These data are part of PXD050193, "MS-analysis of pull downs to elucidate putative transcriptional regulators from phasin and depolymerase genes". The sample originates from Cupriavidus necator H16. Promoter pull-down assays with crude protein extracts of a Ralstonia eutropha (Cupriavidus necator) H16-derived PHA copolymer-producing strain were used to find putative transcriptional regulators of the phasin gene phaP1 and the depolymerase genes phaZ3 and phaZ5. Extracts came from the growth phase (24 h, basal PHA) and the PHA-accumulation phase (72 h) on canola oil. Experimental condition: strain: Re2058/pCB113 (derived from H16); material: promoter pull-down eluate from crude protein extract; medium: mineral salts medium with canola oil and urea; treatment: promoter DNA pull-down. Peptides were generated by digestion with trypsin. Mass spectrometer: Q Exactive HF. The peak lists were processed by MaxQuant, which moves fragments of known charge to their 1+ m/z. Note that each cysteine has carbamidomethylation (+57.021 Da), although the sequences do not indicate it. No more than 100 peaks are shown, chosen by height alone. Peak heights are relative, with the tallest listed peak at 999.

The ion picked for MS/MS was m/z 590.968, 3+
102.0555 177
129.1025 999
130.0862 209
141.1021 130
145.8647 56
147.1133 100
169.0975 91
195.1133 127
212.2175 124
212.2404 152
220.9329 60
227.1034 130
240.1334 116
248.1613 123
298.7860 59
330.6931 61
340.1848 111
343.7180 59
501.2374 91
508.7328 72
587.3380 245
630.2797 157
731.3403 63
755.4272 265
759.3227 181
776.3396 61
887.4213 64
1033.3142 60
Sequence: RTENEEKEPAPELTK, 99%
Theoretical neutral mass: 1769.8796 Da; Intensity explained: 67%; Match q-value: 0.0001; Measured neutral mass: 1769.882 Da
Peaks accounted for: y1-H2O = 129.1025, y7 = 755.4272, y5 = 587.3380, y1-NH3 = 130.0862, b6 = 759.3227, immonium E = 102.0555, b5 = 630.2797, y2 = 248.1613, internal PEL = 340.1848, y1 = 147.1133, b4 = 501.2374, b8 2+ = 508.7328, b7 = 887.4213